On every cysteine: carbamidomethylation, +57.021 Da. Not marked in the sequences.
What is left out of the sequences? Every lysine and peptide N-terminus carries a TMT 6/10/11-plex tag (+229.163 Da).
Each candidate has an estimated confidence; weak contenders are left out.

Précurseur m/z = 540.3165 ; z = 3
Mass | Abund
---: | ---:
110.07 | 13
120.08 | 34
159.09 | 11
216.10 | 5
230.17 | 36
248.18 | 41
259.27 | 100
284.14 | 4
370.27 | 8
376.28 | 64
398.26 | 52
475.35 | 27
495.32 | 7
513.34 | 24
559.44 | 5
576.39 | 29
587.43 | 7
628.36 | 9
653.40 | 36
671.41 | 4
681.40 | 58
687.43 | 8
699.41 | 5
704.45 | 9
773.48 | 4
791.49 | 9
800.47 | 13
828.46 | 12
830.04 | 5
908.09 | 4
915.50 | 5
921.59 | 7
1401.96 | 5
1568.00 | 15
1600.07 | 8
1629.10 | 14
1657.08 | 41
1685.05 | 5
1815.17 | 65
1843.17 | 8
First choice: PAPWFSQTVK
Certainty: 99%
Calculated monoisotopic mass: 1617.9285 Da
Precursor mass error: -0.5 ppm
Bond coverage: 8 of 9
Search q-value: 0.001
Source protein: Uncharacterized protein YtxO (ytxO, P46916)
Neutral mass: 1617.928 Da
Order not fixed by the main ion series: P1-A2
What each peak is:
376.28: y1
475.35: y2
576.39: y3
704.45: y4
791.49: y5
398.26: b2
495.32: b3
681.40: b4
828.46: b5
915.50: b6
687.43: y4-NH3
773.48: y5-H2O
370.27: a2
653.40: a4
800.47: a5
216.10: internal-SQ
284.14: internal-PW
120.08: imm. F
159.09: imm. W
230.17: cleaved tag

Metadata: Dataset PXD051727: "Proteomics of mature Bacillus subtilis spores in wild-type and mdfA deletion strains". Sample from Bacillus subtilis PY79. The study asks how metabolic differentiation during sporulation, which depends on the mdfA (yjbA) gene, affects the proteome of mature Bacillus subtilis spores. Wild-type and mdfA deletion spores were labelled with two TMT10plex tags (129C and 130N), combined, and split into eight high-pH reversed-phase fractions. Recorded for this sample: strain: PY79; material: mature spores; extract: high pH reversed-phase peptide fraction; fraction: 8. For digestion, trypsin was used. MS/MS acquired on Orbitrap Fusion.